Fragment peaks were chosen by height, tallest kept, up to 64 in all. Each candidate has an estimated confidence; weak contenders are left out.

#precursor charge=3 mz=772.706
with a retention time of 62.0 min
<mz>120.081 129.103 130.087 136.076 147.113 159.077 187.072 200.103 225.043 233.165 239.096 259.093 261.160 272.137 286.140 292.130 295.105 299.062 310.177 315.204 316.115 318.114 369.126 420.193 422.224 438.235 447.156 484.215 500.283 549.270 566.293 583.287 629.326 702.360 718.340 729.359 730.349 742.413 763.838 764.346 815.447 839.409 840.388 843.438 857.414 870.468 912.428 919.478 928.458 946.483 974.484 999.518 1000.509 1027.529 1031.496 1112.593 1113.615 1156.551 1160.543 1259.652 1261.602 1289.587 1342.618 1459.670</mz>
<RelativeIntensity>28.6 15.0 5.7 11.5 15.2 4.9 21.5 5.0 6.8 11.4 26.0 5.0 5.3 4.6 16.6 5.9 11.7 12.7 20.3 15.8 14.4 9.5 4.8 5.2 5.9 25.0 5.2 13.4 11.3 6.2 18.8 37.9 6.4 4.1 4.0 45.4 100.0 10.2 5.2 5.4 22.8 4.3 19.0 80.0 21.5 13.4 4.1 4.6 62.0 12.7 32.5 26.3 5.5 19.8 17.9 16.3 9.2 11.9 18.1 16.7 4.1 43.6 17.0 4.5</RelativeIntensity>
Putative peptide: RDPDVFIMGEEVAQYQGAYK
Match confidence: 99%
Intensity explained: 77%
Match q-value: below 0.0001
Observed mass: 2315.096 Da
Ion assignments:
| m/z | ion |
|---|---|
| 120.081 | imm F |
| 129.103 | y1-H2O |
| 130.087 | y1-NH3 |
| 136.076 | imm Y |
| 147.113 | y1 |
| 159.077 | internal GE-CO |
| 187.072 | internal GE |
| 200.103 | internal AQ |
| 233.165 | internal FI-CO |
| 259.093 | internal EE |
| 261.160 | internal FI |
| 272.137 | b2 |
| 292.130 | internal QY |
| 310.177 | y2 |
| 316.115 | internal GEE |
| 318.114 | internal MGE |
| 422.224 | b7^2 |
| 438.235 | y4 |
| 447.156 | internal MGEE |
| 484.215 | b4 |
| 549.270 | y5-NH3 |
| 566.293 | y5 |
| 583.287 | b5 |
| 702.360 | a6 |
| 729.359 | y6 |
| 730.349 | b6 |
| 815.447 | a7 |
| 840.388 | y7-NH3 |
| 843.438 | b7 |
| 857.414 | y7 |
| 928.458 | y8 |
| 946.483 | a8 |
| 974.484 | b8 |
| 1027.529 | y9 |
| 1031.496 | b9 |
| 1156.551 | y10 |
| 1160.543 | b10 |
| 1289.587 | b11 |
| 1342.618 | y12 |
| 1459.670 | b13 |

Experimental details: Organism: Brucella abortus. Recorded for this sample: strain: 104-M; material: cells. Digestion of the proteins employed trypsin. Instrument | Q Exactive.